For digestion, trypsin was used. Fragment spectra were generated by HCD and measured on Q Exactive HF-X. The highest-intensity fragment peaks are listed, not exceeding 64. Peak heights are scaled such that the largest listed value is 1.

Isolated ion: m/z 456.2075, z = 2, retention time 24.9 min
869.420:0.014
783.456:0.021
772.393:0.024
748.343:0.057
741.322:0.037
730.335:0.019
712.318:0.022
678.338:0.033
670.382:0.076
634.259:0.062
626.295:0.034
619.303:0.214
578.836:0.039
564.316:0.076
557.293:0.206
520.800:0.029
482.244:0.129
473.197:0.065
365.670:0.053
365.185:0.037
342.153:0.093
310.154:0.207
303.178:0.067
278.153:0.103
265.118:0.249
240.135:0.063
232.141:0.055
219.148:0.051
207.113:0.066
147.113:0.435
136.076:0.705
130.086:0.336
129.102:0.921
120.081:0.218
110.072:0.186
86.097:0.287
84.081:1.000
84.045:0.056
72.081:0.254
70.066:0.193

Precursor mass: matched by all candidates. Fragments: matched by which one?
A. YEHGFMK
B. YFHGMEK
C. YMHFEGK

A: YEHGFMK.

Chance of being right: 99%
Explained peaks:
ion	m/z
imm E-H2O	84.045
imm K-NH3	84.081
imm H	110.072
imm F	120.081
y1-H2O	129.102
y1-NH3	130.086
imm Y	136.076
y1	147.113
a2	265.118
y2	278.153
y5^2	310.154
HGF internal	342.153
y6-H2O^2	365.670
HGFM internal	473.197
y4	482.244
y5	619.303
b5	634.259
y6-H2O	730.335
y6	748.343